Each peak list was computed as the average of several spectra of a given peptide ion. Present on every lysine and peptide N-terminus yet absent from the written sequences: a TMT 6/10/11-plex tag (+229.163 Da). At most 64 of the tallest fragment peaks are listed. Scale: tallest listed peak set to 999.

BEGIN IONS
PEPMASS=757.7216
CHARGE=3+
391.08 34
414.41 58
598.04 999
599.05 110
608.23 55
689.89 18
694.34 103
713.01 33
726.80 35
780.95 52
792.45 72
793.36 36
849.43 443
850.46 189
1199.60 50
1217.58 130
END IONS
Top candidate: ALHGGNFQGTPIGVSMDNAR
Estimated confidence: fairly confident
Calculated monoisotopic mass: 2270.1429 Da
Protein match: Phenylalanine/tyrosine ammonia-lyase (PAL1, Q8VXG7)
Ions assigned: b10-H2O++ 598.04 | y8 849.43 | y8 isotope 850.46 | y12 1217.58 | y7 792.45 | b2 414.41 | b4 608.23 | b14-H2O++ 780.95 | y12-H2O 1199.60 | y7 isotope 793.36

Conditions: The origin of the sample is Zea mays. How were the ions fragmented? By CID. Low-resolution MS/MS; allow 0.5 m/z on fragment masses.